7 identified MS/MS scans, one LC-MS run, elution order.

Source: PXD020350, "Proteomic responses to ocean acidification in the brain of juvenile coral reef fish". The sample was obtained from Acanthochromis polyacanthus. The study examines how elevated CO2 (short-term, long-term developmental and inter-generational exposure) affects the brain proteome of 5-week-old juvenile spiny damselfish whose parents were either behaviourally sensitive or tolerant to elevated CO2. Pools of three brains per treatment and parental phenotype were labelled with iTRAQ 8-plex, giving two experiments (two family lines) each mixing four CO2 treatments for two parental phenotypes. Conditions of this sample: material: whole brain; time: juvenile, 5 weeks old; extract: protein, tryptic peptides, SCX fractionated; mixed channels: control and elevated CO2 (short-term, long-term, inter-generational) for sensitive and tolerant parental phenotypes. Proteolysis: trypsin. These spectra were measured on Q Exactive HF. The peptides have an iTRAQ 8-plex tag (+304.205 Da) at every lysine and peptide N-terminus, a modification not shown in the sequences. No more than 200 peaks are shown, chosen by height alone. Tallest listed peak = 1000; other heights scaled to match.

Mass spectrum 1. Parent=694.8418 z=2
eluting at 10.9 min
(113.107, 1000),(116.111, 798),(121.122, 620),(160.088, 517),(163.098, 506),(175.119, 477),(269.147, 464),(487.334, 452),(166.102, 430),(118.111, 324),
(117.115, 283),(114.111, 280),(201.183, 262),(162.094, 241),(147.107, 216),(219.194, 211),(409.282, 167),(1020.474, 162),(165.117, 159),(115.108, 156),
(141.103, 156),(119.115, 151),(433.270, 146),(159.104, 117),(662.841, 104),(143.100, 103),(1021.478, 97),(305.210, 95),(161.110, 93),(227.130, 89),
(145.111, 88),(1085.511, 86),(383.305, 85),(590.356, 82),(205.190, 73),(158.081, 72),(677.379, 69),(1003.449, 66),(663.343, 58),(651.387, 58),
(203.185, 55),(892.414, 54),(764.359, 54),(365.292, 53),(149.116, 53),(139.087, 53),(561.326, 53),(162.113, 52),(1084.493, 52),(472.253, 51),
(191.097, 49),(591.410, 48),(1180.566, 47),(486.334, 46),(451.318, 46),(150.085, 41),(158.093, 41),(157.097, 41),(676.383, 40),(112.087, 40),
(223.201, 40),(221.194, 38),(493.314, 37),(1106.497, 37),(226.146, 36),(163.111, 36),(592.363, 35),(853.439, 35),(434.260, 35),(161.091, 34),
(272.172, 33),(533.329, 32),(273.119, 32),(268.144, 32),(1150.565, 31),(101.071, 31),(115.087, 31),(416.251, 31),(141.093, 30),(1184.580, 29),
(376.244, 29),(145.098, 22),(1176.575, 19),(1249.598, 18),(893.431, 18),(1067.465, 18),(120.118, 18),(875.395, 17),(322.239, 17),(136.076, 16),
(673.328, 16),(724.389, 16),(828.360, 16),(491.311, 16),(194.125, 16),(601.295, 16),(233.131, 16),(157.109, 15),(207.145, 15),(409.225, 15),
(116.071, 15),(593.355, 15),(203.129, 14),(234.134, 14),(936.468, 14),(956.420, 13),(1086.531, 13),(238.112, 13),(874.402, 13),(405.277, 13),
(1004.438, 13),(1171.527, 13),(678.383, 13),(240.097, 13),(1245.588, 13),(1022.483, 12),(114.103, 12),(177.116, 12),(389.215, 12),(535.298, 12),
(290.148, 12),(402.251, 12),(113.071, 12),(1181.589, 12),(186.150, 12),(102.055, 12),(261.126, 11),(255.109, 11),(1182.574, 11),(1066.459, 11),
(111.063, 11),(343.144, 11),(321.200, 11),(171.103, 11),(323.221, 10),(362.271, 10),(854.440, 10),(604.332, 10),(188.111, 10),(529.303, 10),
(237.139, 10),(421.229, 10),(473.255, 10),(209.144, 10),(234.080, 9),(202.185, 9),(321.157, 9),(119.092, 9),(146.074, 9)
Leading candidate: QQYEM(ox)VDR
Probability correct: 90%
Share of listed intensity explained: 42% | Protein's organism: Acanthochromis polyacanthus
Assignments:
- reporter, 113.11
- reporter, 116.11
- reporter, 121.12
- y1, 175.12
- reporter, 118.11
- reporter, 117.12
- reporter, 114.11
- reporter, 115.11
- reporter, 119.12
- b1, 433.27
- p-CH4SO(2+), 662.84
- p-CH4SO(2+) 13C, 663.34
- y7-CH4SO, 892.41
- y6-CH4SO, 764.36
- b2, 561.33
- y4-CH4SO, 472.25
- y1-NH3, 158.09
- imm R-NH3, 112.09
- b4, 853.44
- a2, 533.33
- y2-NH3, 273.12
- b7-CH4SO, 1150.57
- imm Q, 101.07
- reporter, 120.12
- imm Y, 136.08
- b3, 724.39
- y6, 828.36
- y5-CH4SO, 601.30
- y1-H2O, 157.11
- b5-CH4SO, 936.47
- y7, 956.42
- a1, 405.28
- reporter, 114.10
- y3, 389.22
- y2, 290.15
- imm E, 102.06
- b4 13C, 854.44
- y4-CH4SO 13C, 473.26

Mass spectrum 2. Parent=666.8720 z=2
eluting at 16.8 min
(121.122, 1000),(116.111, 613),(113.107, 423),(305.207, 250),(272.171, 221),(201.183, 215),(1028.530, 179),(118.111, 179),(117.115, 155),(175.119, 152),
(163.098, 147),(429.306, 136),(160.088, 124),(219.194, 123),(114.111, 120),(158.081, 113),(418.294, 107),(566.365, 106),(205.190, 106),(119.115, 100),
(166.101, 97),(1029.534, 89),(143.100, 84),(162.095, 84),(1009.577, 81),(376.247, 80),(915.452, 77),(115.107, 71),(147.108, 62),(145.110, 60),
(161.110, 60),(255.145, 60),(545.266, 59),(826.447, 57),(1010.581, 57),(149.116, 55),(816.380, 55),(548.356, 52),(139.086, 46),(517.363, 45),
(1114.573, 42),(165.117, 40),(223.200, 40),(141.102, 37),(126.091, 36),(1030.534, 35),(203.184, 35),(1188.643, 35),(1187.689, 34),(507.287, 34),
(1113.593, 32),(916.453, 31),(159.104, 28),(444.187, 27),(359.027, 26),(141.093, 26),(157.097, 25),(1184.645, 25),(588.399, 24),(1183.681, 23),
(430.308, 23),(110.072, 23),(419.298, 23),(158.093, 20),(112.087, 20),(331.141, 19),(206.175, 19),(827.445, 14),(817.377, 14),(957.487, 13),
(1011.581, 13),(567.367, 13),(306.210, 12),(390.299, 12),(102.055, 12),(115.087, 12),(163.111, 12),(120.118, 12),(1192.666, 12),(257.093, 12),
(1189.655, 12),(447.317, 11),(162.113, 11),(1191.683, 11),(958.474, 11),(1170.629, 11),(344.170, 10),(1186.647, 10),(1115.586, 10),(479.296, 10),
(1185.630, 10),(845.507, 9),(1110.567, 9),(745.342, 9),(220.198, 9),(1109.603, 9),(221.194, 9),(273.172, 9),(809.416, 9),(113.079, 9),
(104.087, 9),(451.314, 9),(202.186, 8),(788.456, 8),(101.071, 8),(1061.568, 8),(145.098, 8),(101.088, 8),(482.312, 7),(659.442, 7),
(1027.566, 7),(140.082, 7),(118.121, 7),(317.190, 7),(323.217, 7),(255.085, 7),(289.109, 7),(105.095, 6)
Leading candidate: LVAAEGSEPR
Probability correct: 99%
Share of listed intensity explained: 51% | Protein's organism: Acanthochromis polyacanthus
Assignments:
- reporter, 121.12
- reporter, 116.11
- reporter, 113.11
- y2, 272.17
- reporter, 118.11
- reporter, 117.12
- y1, 175.12
- reporter, 114.11
- b1, 418.29
- reporter, 119.12
- y9, 915.45
- reporter, 115.11
- y2-NH3, 255.15
- y5, 545.27
- y8, 816.38
- b2, 517.36
- y9 13C, 916.45
- b3, 588.40
- b1 13C, 419.30
- y1-NH3, 158.09
- imm R-NH3, 112.09
- y8 13C, 817.38
- a1, 390.30
- imm E, 102.06
- reporter, 120.12
- b6, 845.51
- y7, 745.34
- y2 13C, 273.17
- b8, 1061.57
- b4, 659.44
- reporter, 118.12

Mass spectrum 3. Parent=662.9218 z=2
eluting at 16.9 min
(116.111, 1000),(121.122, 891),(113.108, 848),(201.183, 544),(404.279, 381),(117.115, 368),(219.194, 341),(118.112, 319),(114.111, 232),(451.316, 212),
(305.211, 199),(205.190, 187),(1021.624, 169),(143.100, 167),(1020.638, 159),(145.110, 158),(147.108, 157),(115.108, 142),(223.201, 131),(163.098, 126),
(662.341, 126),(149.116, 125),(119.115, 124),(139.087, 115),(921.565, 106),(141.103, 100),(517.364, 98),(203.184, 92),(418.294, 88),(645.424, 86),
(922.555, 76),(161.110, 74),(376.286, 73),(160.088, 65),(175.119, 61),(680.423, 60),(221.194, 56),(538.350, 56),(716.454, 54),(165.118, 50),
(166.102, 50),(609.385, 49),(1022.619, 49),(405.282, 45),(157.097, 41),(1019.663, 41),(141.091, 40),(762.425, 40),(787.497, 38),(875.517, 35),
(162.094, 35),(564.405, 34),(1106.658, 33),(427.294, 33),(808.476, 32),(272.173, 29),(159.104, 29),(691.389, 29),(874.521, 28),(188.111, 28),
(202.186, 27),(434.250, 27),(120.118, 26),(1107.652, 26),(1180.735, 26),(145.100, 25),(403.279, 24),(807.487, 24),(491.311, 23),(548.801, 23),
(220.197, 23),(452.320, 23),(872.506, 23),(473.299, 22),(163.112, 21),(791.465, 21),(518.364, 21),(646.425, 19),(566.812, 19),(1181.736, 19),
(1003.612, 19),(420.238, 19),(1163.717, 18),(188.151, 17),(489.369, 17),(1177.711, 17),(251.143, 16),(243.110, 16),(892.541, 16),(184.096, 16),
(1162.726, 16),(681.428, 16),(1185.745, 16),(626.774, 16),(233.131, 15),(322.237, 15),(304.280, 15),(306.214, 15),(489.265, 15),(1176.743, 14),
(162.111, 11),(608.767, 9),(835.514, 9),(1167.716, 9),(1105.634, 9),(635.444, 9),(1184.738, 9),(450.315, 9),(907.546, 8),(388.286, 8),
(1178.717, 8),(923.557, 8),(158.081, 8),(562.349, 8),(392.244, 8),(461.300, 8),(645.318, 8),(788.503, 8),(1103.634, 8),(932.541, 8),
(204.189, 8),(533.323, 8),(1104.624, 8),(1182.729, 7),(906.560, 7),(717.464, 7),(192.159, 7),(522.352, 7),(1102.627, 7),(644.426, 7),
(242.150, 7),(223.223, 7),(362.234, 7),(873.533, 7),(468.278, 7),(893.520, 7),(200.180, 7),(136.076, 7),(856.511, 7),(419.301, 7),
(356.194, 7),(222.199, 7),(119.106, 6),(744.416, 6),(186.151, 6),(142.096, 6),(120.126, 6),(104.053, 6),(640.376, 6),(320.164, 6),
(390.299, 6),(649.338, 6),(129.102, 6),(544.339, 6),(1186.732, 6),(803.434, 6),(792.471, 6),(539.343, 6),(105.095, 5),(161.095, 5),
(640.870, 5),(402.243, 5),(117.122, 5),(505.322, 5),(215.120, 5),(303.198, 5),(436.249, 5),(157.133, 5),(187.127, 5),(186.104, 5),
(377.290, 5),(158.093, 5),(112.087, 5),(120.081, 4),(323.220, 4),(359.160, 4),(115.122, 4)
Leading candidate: VLQAASK
Probability correct: 99%
Share of listed intensity explained: 54%
Assignments:
- reporter, 116.11
- reporter, 121.12
- reporter, 113.11
- b1, 404.28
- reporter, 117.12
- reporter, 118.11
- reporter, 114.11
- y1, 451.32
- tag ion, 305.21
- reporter, 115.11
- reporter, 119.12
- y6, 921.57
- b2, 517.36
- b3, 645.42
- a1, 376.29
- y4, 680.42
- y2, 538.35
- b4, 716.45
- y3, 609.39
- b1 13C, 405.28
- b5, 787.50
- y5, 808.48
- b6, 874.52
- reporter, 120.12
- y1 13C, 452.32
- b2 13C, 518.36
- b3 13C, 646.43
- a2, 489.37
- y4 13C, 681.43
- tag ion 13C, 306.21
- b5 13C, 788.50
- b4 13C, 717.46
- b6-H2O, 856.51
- reporter, 119.11
- reporter, 117.12
- a1 13C, 377.29
- reporter, 115.12

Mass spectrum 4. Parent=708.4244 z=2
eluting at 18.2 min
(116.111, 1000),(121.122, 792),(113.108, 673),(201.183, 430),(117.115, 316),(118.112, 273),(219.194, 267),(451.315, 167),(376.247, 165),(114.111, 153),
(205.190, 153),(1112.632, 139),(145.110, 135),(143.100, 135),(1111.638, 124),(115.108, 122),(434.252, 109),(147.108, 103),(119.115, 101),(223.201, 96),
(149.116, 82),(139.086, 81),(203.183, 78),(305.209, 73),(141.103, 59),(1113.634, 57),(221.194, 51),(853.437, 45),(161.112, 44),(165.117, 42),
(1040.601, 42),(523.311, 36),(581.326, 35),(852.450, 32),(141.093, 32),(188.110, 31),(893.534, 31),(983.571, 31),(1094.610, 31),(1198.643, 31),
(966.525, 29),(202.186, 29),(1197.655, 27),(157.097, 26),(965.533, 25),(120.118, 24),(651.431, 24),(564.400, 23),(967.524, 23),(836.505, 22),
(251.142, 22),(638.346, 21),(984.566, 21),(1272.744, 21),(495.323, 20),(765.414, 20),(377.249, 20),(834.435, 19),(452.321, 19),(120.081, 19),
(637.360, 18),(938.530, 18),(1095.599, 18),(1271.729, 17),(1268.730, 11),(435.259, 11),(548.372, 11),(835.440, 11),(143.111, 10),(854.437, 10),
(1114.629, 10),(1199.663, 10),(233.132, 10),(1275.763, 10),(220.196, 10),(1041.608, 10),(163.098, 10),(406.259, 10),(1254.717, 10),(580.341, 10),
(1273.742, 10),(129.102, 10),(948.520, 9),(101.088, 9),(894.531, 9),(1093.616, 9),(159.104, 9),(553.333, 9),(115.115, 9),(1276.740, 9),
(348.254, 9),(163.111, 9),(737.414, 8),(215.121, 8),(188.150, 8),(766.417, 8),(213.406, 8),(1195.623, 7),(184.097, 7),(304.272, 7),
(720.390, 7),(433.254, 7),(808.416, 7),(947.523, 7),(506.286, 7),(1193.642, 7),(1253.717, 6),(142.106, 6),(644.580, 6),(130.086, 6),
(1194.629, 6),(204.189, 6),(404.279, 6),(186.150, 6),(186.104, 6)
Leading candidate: AFGGQSLK
Probability correct: 99%
Share of listed intensity explained: 58%
Assignments:
- reporter, 116.11
- reporter, 121.12
- reporter, 113.11
- reporter, 117.12
- reporter, 118.11
- y1, 451.32
- b1, 376.25
- reporter, 114.11
- reporter, 115.11
- reporter, 119.12
- tag ion, 305.21
- y7, 1040.60
- b2, 523.31
- b6, 852.45
- y6, 893.53
- b7, 965.53
- reporter, 120.12
- y3, 651.43
- y2, 564.40
- y5, 836.51
- a2, 495.32
- b5, 765.41
- b1 13C, 377.25
- b6-H2O, 834.44
- y1 13C, 452.32
- b4, 637.36
- b6-H2O 13C, 835.44
- y7 13C, 1041.61
- b3, 580.34
- y6 13C, 894.53
- reporter, 115.12
- a1, 348.25
- b5 13C, 766.42
- b7-H2O, 947.52

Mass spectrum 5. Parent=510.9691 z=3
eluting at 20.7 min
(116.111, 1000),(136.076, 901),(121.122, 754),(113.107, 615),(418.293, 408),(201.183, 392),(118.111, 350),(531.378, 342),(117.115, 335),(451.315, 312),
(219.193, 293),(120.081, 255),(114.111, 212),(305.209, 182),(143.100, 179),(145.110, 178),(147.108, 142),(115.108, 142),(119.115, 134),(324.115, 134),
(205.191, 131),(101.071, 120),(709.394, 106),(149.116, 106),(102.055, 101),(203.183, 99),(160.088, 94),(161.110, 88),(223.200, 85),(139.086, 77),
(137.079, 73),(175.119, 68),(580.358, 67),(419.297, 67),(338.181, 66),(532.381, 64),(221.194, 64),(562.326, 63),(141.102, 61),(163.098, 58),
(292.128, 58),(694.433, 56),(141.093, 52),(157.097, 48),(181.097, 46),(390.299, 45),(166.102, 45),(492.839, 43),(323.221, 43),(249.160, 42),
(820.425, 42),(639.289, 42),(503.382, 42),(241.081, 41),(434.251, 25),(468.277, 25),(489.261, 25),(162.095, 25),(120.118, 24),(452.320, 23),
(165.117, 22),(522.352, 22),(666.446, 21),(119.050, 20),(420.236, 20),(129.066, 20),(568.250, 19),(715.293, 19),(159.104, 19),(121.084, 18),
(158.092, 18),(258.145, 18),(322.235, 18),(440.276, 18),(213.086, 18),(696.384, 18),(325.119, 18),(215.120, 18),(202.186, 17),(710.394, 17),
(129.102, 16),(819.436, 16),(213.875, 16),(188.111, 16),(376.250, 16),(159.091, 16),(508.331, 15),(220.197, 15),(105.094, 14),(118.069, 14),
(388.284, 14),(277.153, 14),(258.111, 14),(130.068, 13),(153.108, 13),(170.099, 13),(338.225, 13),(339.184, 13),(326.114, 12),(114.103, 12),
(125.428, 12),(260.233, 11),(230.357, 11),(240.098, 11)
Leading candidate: LLYQEEK
Probability correct: 95%
Share of listed intensity explained: 63% | Protein's organism: Acanthochromis polyacanthus
Assignments:
- reporter, 116.11
- imm Y, 136.08
- reporter, 121.12
- reporter, 113.11
- b1, 418.29
- reporter, 118.11
- b2, 531.38
- reporter, 117.12
- y1, 451.32
- reporter, 114.11
- tag ion, 305.21
- reporter, 115.11
- reporter, 119.12
- imm Q, 101.07
- y3, 709.39
- imm E, 102.06
- imm Y 13C, 137.08
- y2, 580.36
- b1 13C, 419.30
- b2 13C, 532.38
- b3, 694.43
- a1, 390.30
- y4-NH3, 820.43
- a2, 503.38
- reporter, 120.12
- y1 13C, 452.32
- a3, 666.45
- y3 13C, 710.39
- y4-H2O, 819.44
- reporter, 114.10

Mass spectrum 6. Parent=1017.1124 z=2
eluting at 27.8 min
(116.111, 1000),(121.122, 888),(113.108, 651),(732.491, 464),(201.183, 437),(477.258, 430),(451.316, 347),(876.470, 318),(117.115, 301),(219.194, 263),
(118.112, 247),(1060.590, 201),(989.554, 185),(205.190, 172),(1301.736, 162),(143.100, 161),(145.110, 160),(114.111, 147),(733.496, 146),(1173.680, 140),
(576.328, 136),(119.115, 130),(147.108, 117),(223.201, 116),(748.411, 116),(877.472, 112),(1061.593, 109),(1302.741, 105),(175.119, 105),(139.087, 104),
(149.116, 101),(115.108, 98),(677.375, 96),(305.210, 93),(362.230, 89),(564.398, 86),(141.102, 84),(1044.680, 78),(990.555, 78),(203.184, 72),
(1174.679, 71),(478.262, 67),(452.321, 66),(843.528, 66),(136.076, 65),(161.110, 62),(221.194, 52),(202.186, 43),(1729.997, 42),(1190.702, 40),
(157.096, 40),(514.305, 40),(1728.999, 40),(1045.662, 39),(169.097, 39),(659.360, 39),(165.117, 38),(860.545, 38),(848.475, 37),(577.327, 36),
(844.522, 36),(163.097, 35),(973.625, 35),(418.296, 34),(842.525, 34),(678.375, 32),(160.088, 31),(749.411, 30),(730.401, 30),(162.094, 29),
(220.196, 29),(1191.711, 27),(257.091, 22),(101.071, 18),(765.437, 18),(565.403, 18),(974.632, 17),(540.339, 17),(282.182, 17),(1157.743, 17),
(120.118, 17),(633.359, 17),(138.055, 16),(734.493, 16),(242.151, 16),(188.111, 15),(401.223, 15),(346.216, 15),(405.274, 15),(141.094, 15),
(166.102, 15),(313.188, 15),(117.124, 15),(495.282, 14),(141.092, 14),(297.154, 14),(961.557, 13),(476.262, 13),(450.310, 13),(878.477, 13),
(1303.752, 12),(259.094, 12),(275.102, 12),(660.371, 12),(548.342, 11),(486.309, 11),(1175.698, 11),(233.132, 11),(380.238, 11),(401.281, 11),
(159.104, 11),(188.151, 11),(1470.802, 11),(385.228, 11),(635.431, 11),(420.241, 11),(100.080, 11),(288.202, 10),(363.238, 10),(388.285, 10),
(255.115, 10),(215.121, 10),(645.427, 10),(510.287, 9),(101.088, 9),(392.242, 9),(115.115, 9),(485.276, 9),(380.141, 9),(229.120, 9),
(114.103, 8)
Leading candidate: GDVTAQIALQPALK
Probability correct: 99%
Share of listed intensity explained: 72%
Assignments:
- reporter, 116.11
- reporter, 121.12
- reporter, 113.11
- y4, 732.49
- b2, 477.26
- y1, 451.32
- b6, 876.47
- reporter, 117.12
- reporter, 118.11
- b8, 1060.59
- b7, 989.55
- b10, 1301.74
- reporter, 114.11
- y4 13C, 733.50
- b9, 1173.68
- b3, 576.33
- reporter, 119.12
- b5, 748.41
- b6 13C, 877.47
- b8 13C, 1061.59
- b10 13C, 1302.74
- reporter, 115.11
- b4, 677.38
- tag ion, 305.21
- b1, 362.23
- y2, 564.40
- PA-CO internal, 141.10
- y7, 1044.68
- b7 13C, 990.56
- b9 13C, 1174.68
- b2 13C, 478.26
- y1 13C, 452.32
- y5-NH3, 843.53
- PA internal, 169.10
- b4-H2O, 659.36
- y5, 860.55
- a6, 848.48
- b3 13C, 577.33
- y6, 973.63
- b4 13C, 678.38
- b5 13C, 749.41
- b5-H2O, 730.40
- imm Q, 101.07
- y2 13C, 565.40
- y6 13C, 974.63
- PAL internal, 282.18
- y8, 1157.74
- reporter, 120.12
- y4 13C2, 734.49
- QI internal, 242.15
- AQI internal, 313.19
- QPA internal, 297.15
- a7, 961.56
- b6 13C2, 878.48
- b10 13C2, 1303.75
- a3, 548.34
- y3, 635.43
- reporter, 115.12
- reporter, 114.10

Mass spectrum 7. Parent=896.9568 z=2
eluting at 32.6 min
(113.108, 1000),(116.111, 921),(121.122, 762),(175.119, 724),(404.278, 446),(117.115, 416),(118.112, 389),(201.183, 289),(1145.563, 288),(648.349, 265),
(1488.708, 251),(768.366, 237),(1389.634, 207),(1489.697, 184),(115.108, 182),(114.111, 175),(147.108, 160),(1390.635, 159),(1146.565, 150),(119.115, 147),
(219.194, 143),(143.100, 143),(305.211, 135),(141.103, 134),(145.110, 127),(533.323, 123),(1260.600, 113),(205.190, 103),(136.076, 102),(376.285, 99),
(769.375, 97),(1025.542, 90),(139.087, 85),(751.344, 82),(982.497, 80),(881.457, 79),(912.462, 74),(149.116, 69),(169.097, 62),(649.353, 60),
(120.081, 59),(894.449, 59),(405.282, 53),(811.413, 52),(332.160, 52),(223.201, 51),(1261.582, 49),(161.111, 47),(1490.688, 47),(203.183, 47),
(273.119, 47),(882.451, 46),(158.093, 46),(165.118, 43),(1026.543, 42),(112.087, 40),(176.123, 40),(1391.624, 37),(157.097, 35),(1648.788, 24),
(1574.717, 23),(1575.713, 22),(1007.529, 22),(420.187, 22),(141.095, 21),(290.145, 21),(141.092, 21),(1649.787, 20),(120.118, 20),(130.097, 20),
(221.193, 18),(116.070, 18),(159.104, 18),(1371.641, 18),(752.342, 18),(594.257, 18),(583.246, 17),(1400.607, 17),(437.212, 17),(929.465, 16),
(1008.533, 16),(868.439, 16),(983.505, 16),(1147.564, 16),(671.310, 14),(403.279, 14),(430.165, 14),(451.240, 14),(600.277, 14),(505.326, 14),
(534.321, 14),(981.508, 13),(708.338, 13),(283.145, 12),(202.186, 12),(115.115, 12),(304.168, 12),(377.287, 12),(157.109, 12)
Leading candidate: VEDYTLPAYFDR
Probability correct: 99%
Share of listed intensity explained: 78% | Protein's organism: Acanthochromis polyacanthus
Assignments:
- reporter, 113.11
- reporter, 116.11
- reporter, 121.12
- y1, 175.12
- b1, 404.28
- reporter, 117.12
- reporter, 118.11
- y9, 1145.56
- b3, 648.35
- y6, 768.37
- y11, 1389.63
- reporter, 115.11
- reporter, 114.11
- y11 13C, 1390.64
- y9 13C, 1146.57
- reporter, 119.12
- tag ion, 305.21
- PA-CO internal, 141.10
- b2, 533.32
- y10, 1260.60
- imm Y, 136.08
- a1, 376.29
- y6 13C, 769.38
- b6, 1025.54
- y6-NH3, 751.34
- y8, 982.50
- y7, 881.46
- b5, 912.46
- PA internal, 169.10
- b3 13C, 649.35
- b5-H2O, 894.45
- b1 13C, 405.28
- b4, 811.41
- PAY internal, 332.16
- y2-NH3, 273.12
- y1-NH3, 158.09
- b6 13C, 1026.54
- imm R-NH3, 112.09
- y1 13C, 176.12
- b6-H2O, 1007.53
- y3-NH3, 420.19
- y2, 290.15
- reporter, 120.12
- y6-NH3 13C, 752.34
- PAYFD internal, 594.26
- y4-NH3, 583.25
- y3, 437.21
- b6-H2O 13C, 1008.53
- y8 13C, 983.51
- y9 13C2, 1147.56
- y5, 671.31
- y4, 600.28
- a2, 505.33
- reporter, 115.12
- a1 13C, 377.29
- y1-H2O, 157.11